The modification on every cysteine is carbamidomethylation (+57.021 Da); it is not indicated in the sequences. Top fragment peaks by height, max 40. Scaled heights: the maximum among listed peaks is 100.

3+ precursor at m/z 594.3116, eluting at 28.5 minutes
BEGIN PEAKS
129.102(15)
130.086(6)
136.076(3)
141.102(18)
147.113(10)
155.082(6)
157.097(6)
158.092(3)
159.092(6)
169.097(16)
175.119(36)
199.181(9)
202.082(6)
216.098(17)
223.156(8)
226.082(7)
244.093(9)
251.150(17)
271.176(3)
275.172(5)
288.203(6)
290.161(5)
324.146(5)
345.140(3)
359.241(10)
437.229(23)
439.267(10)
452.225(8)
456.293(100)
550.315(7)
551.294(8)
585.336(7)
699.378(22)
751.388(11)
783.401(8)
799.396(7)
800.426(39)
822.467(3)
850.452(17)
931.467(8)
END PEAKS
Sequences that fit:
#1 LWHLSNVMTNEPALR - confident, 99%
Chemical formula: C79H125N23O22S; Calculated mass: 1779.9090 Da; Share of listed intensity explained: 84%
Assigned peaks:
BEGIN PEAKS
129.102(15) [?]
130.086(6) [?]
136.076(3) [?]
141.102(18) [internal-PA-CO]
147.113(10) [?]
155.082(6) [?]
157.097(6) [?]
158.092(3) [y1-NH3]
159.092(6) [immonium W]
169.097(16) [internal-PA]
175.119(36) [y1]
199.181(9) [?]
202.082(6) [internal-SN]
216.098(17) [internal-TN]
223.156(8) [internal-HL-CO]
226.082(7) [internal-NE-H2O]
244.093(9) [internal-NE]
251.150(17) [internal-HL]
271.176(3) [y2-NH3]
275.172(5) [?]
288.203(6) [y2]
290.161(5) [?]
324.146(5) [internal-WH]
345.140(3) [internal-TNE]
359.241(10) [y3]
437.229(23) [b3]
439.267(10) [y4-NH3]
452.225(8) [internal-HLSN]
456.293(100) [y4]
550.315(7) [b4]
551.294(8) [?]
585.336(7) [y5]
699.378(22) [y6]
751.388(11) [b6]
783.401(8) [y7-NH3]
799.396(7) [?]
800.426(39) [y7]
822.467(3) [a7]
850.452(17) [b7]
931.467(8) [y8]
END PEAKS

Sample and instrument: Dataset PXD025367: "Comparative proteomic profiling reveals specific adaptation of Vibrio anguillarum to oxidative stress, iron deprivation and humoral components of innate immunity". Species: Vibrio anguillarum. The study examines how the fish pathogen Vibrio anguillarum adapts its proteome to conditions mimicking vibriosis: growth phase, oxidative stress, iron limitation and exposure to salmon serum (complement). Cell pellets and secretomes were profiled by label-free proteomics. The protease used was trypsin. Acquisition: HCD on Q Exactive.